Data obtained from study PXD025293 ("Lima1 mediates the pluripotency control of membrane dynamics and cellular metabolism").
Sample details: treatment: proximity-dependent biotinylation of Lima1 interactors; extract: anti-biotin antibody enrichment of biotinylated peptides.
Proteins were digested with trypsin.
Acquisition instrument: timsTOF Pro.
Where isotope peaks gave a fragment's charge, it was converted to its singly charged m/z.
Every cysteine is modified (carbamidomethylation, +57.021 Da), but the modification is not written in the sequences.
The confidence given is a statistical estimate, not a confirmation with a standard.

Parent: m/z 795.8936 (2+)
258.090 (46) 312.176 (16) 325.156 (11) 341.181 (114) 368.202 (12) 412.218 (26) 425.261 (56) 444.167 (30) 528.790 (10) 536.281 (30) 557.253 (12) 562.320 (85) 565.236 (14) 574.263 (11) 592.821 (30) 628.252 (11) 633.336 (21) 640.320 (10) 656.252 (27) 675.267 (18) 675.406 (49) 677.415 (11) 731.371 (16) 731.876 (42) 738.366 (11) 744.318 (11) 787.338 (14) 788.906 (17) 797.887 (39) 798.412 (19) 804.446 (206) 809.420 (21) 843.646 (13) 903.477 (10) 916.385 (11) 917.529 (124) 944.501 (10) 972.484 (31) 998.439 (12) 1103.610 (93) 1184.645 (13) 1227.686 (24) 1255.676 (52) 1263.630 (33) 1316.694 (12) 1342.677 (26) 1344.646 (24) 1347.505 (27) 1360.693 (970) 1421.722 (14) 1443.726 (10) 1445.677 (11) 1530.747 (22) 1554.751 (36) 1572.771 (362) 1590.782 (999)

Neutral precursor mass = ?
M = (m/z − 1.00728) × 2 = 1589.773 Da.

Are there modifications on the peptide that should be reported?
No, nothing to report.

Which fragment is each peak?
312.176 -> y2 | 425.261 -> y3 | 562.320 -> y4 | 675.406 -> y5 | 804.446 -> y6 | 917.529 -> y7 | 1103.610 -> y8 | 1263.630 -> y9 | 1360.693 -> y10 | 731.371 -> y11++ | 787.338 -> b6 | 916.385 -> b7 | 1342.677 -> y10-H2O | 1443.726 -> y11-H2O | 656.252 -> b5-H2O | 1590.782 -> p | 258.090 -> internal PC | 444.167 -> internal PCW | 557.253 -> internal PCWI

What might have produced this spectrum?
ETPCWIEIHLHR (prob. 99%)